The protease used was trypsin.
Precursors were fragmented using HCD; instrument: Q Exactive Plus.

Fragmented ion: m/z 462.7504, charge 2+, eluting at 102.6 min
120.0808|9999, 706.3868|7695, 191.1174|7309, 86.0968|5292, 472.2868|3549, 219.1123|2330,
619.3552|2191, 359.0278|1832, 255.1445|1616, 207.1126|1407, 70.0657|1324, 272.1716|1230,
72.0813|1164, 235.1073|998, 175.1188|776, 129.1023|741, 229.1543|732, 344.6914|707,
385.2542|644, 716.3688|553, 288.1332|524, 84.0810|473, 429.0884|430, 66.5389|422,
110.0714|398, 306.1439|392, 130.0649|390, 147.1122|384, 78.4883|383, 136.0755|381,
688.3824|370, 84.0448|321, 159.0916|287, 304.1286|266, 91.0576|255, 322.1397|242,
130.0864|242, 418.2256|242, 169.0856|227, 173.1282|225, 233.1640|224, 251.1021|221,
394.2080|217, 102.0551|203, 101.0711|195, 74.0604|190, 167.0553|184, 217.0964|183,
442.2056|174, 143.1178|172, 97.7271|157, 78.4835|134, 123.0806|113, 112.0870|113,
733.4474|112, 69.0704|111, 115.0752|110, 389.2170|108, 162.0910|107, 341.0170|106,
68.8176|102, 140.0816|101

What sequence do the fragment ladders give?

The precursor m/z of 462.7504 at charge 2+ translates to a neutral mass of 923.486 Da.

Starting from water plus a proton (19.018), the y series reads from the C-terminus:
y1 175.1188: +156.1010 = R
y2 272.1716: +97.0528 = P
y3 385.2542: +113.0826 = L/I
y4 472.2868: +87.0326 = S
y5 619.3552: +147.0684 = F
y6 706.3868: +87.0316 = S
From the end of the y ladder to the whole peptide (MH+): 218.11 = a gap that fits A + F (order open)

The b series is read from the N-terminus and starts from a proton (1.007):
b2 219.1123: +218.1050 = a gap that fits A + F (order open)
b3 306.1439: +87.0316 = S

That gives [gap 218.1050]SFSLPR; these steps do not settle the rest. Mass does not tell L from I, so L stands for either.

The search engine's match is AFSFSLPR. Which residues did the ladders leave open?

218.1050: AF, 218.106 by calculation
The peptide's calculated mass is 923.487 Da.

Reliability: high
Marked peaks:
120.0808,imm(F)
706.3868,y6
191.1174,a2
86.0968,imm(L/I)
472.2868,y4
219.1123,b2
619.3552,y5
255.1445,y2-NH3
207.1126,internal FS-CO
70.0657,imm(P)
272.1716,y2
235.1073,internal FS
175.1188,y1
344.6914,y6-H2O++
385.2542,y3
288.1332,b3-H2O
306.1439,b3
688.3824,y6-H2O
304.1286,internal SFS-H2O
322.1397,internal SFS
418.2256,y7-H2O++
217.0964,internal FS-H2O
112.0870,imm(R-NH3)